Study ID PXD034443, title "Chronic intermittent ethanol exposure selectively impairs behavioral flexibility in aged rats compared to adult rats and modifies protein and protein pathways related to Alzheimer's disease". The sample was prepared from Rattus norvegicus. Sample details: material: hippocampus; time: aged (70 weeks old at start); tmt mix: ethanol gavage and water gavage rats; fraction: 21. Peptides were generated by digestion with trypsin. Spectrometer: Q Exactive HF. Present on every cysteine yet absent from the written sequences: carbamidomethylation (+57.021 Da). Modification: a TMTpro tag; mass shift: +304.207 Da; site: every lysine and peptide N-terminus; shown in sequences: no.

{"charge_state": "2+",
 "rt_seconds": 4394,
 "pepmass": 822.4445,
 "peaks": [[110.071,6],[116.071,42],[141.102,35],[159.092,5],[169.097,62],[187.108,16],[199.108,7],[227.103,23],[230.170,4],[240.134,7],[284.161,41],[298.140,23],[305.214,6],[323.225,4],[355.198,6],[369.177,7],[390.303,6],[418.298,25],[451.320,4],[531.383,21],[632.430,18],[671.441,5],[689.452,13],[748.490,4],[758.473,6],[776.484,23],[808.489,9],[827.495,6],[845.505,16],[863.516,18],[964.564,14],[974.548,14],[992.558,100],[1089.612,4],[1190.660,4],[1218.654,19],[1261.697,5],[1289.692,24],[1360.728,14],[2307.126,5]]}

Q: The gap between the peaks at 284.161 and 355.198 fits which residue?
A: They sit 71.037 apart, and that matches alanine (A) (residue mass 71.037).

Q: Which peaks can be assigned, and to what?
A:
992.558,b7
169.097,y2-H2O
116.071,y1
284.161,y3
418.298,b1
1289.692,b10
298.140,internal PEA
776.484,b5
227.103,internal EP
531.383,b2
1218.654,b9
632.430,b3
863.516,b6
845.505,b6-H2O
187.108,y2
1360.728,b11
964.564,a7
974.548,b7-H2O
689.452,b4
199.108,internal EP-CO
369.177,internal PEAA
240.134,internal AAP
305.214,intact tag
758.473,b5-H2O
355.198,y4
390.303,a1
671.441,b4-H2O
1261.697,a10
1190.660,a9
748.490,a5
1089.612,b8

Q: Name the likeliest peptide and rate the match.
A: ILTGSSEPEAAPAP
Match confidence: 0.99

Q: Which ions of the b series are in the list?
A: b1, b2, b3, b4, b5, b6, b7, b8, b9, b10 and b11.